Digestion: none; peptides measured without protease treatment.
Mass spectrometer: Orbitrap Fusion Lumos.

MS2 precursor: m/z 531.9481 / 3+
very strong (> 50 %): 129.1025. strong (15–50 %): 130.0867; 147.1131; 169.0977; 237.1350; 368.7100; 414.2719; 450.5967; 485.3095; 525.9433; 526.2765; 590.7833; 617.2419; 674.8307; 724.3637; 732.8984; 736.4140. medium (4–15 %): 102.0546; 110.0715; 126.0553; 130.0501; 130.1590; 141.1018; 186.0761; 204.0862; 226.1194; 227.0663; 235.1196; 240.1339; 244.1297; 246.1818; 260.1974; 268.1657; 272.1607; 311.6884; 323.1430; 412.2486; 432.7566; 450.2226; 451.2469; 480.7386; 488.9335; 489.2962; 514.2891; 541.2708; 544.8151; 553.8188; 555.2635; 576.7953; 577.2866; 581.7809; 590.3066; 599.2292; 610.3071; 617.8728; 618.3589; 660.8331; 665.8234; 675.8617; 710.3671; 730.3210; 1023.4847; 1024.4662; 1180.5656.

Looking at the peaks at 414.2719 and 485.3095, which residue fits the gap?
The peaks are 71.0376 apart, matching alanine (A) with residue mass 71.0371.

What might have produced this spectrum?
* (+42.01)-SDDKELKGGHAPAVK	0.99

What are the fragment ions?
a1 102.0546
Imm-H 110.0715
y1-H2O 129.1025
b1 130.0501
y1-NH3 130.0867
int. AP-CO 141.1018
y1 147.1131
int. AP 169.0977
b2-H2O 227.0663
int. APA 240.1339
int. DK 244.1297
y2 246.1818
int. PAV 268.1657
y6++ 311.6884
y8++ 368.7100
y12+++ 412.2486
y4 414.2719
y9++ 432.7566
y5 485.3095
y14+++ 488.9335
y10++ 489.2962
precursor-H2O+++ 525.9433
precursor-NH3+++ 526.2765
y11-H2O++ 544.8151
y11++ 553.8188
b10++ 555.2635
b11-H2O++ 581.7809
b11++ 590.7833
b5-H2O 599.2292
b5 617.2419
y12++ 617.8728
b13-H2O++ 665.8234
b13++ 674.8307
b14++ 724.3637
b6 730.3210
y14++ 732.8984
y8 736.4140
b11 1180.5656